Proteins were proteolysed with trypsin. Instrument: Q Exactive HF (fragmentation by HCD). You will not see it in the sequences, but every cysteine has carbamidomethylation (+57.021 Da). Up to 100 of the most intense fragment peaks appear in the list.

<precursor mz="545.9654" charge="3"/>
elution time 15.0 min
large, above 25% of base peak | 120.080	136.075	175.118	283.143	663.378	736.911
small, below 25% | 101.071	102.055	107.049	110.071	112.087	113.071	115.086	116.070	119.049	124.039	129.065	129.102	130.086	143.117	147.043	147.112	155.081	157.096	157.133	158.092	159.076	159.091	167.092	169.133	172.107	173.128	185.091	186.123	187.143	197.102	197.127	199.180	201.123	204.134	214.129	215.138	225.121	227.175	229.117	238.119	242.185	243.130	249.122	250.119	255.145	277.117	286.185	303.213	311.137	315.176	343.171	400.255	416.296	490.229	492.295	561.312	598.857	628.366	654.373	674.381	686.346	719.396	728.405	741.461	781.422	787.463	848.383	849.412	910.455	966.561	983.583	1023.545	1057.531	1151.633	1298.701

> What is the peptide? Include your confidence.
YFEGRPVIEELKR
Certainty: firm

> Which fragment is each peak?
Imm-E	102.055
Imm-R-NH3	112.087
Imm-F	120.080
Imm-Y	136.075
y1-NH3	158.092
int(PV-CO)	169.133
y1	175.118
int(PV)	197.127
int(GR)	214.129
int(LK)	242.185
int(FE-CO)	249.122
int(FE)	277.117
a2	283.143
y2-NH3	286.185
y2	303.213
b2	311.137
int(EGR)	343.171
y3	416.296
y8(2+)	492.295
y10(2+)	598.857
y11-H2O(2+)	654.373
y11(2+)	663.378
y5	674.381
y12-NH3(2+)	728.405
y12(2+)	736.911
y6	787.463
y8-NH3	966.561
y8	983.583

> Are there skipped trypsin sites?
Cleavage did not occur after K12; the total is 1.